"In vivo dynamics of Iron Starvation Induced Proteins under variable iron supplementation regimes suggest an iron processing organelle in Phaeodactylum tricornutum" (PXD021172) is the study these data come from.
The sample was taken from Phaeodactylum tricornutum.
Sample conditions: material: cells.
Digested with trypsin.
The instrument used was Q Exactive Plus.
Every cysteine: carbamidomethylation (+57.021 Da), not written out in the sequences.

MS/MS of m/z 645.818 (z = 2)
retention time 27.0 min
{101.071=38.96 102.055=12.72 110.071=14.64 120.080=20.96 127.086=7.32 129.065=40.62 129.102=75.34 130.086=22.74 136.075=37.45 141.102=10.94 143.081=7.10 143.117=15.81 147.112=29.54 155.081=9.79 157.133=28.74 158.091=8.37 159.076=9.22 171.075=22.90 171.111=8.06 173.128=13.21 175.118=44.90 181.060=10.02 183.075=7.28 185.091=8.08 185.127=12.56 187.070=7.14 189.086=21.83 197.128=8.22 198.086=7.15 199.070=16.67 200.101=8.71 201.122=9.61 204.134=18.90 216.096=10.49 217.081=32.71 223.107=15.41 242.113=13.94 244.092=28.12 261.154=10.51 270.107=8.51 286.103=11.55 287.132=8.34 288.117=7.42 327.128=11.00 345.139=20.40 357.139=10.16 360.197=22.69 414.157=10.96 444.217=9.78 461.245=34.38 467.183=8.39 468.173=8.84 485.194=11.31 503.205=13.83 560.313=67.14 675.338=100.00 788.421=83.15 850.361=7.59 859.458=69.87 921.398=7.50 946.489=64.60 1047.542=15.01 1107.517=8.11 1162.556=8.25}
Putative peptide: GADTSAIDVTGQR (prob. 0.99)
PTMs: none
Cleavages seen: 10 of 12
Source protein: DNA damage-binding protein 1 (PHATRDRAFT_17408, B7FP73)
Protein positions: 1150-1162
Taxon: Phaeodactylum tricornutum
Precursor neutral mass: 1289.621 Da
Residues whose order the peaks leave open: G1-A2, G11-Q12
Peaks accounted for: {"101.07": "a_2", "129.07": "b_2", "157.13": "internal-AI-CO", "158.09": "y_1-NH3", "159.08": "internal-SA", "171.08": "internal-TS-H2O", "173.13": "internal-VT-CO", "175.12": "y_1", "185.13": "internal-AI", "187.07": "internal-AD", "189.09": "internal-TS", "199.07": "internal-DT-H2O", "201.12": "internal-VT", "216.10": "a_3", "217.08": "internal-DT", "244.09": "b_3", "270.11": "internal-ADT-H2O", "287.13": "internal-TGQ", "288.12": "internal-ADT", "327.13": "b_4-H2O", "345.14": "b_4", "360.20": "y_3", "414.16": "b_5-H2O", "444.22": "y_4-NH3", "461.25": "y_4", "485.19": "b_6-H2O", "503.21": "b_6", "560.31": "y_5", "675.34": "y_6", "788.42": "y_7", "859.46": "y_8", "946.49": "y_9", "1047.54": "y_10", "1162.56": "y_11"}